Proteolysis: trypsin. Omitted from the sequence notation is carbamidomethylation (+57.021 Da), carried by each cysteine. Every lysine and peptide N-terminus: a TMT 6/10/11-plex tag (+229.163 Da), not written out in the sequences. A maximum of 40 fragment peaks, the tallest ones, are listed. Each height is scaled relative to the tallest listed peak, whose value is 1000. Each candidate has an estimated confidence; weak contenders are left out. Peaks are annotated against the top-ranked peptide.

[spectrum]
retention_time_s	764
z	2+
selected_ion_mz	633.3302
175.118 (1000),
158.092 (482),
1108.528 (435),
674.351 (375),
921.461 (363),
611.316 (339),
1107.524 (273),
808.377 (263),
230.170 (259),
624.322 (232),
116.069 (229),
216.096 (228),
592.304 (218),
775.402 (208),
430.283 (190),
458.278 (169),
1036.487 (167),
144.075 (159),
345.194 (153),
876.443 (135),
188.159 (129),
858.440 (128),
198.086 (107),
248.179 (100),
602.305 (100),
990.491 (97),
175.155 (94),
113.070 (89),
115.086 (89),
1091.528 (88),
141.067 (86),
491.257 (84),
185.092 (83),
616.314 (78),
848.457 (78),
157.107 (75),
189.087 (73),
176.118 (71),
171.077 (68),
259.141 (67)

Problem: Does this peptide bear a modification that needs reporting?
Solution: Negative.

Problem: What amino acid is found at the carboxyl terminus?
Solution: R = arginine.

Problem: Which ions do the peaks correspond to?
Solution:
y1 +R: 175.118
y4 +TNT: 491.257
y5 +T: 592.304
y7 +SE: 808.377
y8 +I: 921.461
b1 +D: 345.194
b2 +I: 458.278
b4 +SE: 674.351
b5 +T: 775.402
b6 +T: 876.443
b7 +N: 990.491
b8 +T: 1091.528
y1-H2O: 157.107
y1-NH3: 158.092
y2-NH3: 259.141
b6-H2O: 858.440
a2: 430.283
a6: 848.457
p-H2O++: 624.322
internal-TN-H2O: 198.086
internal-TN: 216.096
tag ion: 230.170

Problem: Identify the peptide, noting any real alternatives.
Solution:
1) DISETTNTR 0.99

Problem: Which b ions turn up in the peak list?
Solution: b1, b2, b4, b5, b6, b7 and b8.

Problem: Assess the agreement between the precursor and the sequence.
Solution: The calculated value is m/z 633.3304, and the resulting error is -0.3 ppm.